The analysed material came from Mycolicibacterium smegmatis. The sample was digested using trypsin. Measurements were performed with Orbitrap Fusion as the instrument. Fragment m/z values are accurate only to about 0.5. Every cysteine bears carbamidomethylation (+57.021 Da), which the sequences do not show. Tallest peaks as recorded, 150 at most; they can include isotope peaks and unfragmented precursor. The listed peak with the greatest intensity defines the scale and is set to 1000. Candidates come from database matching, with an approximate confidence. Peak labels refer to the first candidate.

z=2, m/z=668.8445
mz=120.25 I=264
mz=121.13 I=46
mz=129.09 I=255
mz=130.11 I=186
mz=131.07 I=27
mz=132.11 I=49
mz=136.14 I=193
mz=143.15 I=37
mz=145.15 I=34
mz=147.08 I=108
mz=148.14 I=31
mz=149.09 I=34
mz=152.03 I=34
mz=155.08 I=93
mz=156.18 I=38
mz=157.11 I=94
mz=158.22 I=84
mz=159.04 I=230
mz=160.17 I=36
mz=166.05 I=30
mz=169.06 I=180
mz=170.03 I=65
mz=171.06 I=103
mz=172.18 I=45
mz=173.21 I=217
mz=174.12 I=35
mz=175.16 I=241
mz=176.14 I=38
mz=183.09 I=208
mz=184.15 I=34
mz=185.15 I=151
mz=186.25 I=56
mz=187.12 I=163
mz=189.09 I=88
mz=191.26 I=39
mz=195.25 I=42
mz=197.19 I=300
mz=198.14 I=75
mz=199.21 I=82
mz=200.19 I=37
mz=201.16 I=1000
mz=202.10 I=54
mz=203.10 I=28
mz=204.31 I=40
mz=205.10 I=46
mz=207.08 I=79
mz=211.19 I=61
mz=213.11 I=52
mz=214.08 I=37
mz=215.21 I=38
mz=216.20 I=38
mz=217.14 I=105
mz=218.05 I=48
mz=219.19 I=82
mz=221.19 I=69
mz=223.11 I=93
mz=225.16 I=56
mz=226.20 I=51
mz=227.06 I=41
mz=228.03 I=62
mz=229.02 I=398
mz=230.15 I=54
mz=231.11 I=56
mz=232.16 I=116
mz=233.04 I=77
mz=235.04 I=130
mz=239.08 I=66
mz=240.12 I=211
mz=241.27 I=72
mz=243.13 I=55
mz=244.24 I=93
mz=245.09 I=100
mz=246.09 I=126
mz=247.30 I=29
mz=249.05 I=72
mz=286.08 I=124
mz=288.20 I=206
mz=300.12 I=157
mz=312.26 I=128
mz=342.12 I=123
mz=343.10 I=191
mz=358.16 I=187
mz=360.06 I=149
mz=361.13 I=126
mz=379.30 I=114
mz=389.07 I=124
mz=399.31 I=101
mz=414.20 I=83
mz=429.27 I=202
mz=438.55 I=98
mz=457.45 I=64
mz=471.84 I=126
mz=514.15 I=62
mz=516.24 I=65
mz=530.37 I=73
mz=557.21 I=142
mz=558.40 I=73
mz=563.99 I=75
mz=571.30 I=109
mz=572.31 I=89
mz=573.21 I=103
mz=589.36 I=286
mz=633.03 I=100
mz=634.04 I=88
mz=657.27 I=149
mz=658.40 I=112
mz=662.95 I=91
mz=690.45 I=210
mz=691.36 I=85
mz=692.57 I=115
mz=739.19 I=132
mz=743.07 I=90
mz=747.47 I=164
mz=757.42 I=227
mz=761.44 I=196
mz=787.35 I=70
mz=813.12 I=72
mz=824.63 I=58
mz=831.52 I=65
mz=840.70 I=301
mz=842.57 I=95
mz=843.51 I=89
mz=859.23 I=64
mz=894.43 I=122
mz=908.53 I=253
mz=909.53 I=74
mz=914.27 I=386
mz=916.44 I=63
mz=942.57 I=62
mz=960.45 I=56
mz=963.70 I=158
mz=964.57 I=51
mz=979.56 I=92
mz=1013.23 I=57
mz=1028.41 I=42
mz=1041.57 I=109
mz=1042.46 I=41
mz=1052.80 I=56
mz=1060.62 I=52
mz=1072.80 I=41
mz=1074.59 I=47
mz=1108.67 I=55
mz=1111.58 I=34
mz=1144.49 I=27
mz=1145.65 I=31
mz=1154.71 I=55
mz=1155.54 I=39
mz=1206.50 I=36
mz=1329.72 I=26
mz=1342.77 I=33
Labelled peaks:
147.08	y1+
379.30	y3+
589.36	y5+
690.45	y6+
761.44	y7+
908.53	y8+
979.56	y9+
1108.67	y10+
229.02	b2+
358.16	b3+
429.27	b4+
129.09	y1-H2O+
571.30	y5-H2O+
211.19	b2-H2O+
1041.57	b10-H2O+
201.16	a2+
120.25	imm F
691.36	y6+ isotope
909.53	y8+ isotope
1042.46	b10-H2O+ isotope
Ranked matches:
1. DLEAFATPLTMK 99%
Calculated mass: 1335.6744 Da
Mass error: +0.0 ppm
Precursor neutral mass: 1335.674 Da
Order not fixed by the main ion series: D1-L2, P8-L9, T10-M11